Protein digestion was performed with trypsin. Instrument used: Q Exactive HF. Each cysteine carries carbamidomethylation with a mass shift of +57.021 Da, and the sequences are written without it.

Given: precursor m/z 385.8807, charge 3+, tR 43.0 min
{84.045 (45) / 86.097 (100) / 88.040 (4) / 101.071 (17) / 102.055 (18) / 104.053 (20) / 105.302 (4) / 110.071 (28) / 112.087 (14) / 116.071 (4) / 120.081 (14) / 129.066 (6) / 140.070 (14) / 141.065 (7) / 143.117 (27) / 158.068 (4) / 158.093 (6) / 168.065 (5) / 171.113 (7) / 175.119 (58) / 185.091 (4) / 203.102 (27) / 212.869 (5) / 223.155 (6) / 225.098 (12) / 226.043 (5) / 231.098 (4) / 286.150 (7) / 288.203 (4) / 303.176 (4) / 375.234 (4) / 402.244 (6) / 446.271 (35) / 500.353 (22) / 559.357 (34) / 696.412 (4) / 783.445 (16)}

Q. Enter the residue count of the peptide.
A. The peptide has 11 residues.

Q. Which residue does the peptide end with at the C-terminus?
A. Arginine (R)

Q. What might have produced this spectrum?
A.
* AGIMSHIASIR | confident

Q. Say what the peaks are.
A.
y1: 175.119
y2: 288.203
y3: 375.234
y4: 446.271
y5: 559.357
y6: 696.412
y7: 783.445
b2: 129.066
y1-17: 158.093
a2: 101.071
internal GI-28: 143.117
internal GI: 171.113
internal SH: 225.098
immonium L/I: 86.097
immonium M: 104.053
immonium H: 110.071
immonium R-17: 112.087

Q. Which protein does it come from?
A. Dipeptidase (MLI01_10630, A0A4Y4B359, Microbacterium maritypicum), residues 158 to 168; the same sequence is also encoded elsewhere (other genes: 3).

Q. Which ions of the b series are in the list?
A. b2.

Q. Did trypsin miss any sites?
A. Zero missed sites.

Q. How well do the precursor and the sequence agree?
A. From the calculated m/z, 385.8816, an error of -2.4 ppm follows.